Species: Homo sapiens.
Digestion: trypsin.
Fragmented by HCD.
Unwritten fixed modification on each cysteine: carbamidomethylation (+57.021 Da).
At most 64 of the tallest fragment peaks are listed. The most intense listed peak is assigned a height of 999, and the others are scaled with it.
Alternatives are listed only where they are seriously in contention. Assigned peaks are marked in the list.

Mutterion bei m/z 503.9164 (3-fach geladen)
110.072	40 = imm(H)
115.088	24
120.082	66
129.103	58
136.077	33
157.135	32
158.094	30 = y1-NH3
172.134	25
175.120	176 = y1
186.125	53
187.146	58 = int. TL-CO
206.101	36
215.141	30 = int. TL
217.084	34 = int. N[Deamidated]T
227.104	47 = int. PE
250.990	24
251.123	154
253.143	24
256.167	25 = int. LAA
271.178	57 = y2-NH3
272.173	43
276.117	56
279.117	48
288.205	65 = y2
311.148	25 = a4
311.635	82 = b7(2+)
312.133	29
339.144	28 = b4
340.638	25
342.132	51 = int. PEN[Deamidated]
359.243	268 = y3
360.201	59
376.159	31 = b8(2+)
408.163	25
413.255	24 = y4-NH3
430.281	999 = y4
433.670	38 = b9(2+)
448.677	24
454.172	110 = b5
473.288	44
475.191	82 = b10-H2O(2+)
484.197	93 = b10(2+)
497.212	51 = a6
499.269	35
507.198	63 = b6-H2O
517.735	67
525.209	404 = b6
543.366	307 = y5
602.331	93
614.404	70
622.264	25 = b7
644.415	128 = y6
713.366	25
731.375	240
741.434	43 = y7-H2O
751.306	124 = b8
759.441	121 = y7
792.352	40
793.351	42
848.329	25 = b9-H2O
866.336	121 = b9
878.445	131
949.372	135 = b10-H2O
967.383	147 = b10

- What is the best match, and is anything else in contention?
  GGSHDAPEN[Deamidated]TLAAIR
Certainty: 0.99

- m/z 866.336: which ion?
  That's b9 at m/z 866.336, in other words the first 9 residues (GGSHDAPEN), charge 1+.

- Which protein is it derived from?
  Glycerophosphodiester phosphodiesterase 1 (GDE1, Q9NZC3), residues 72 to 86.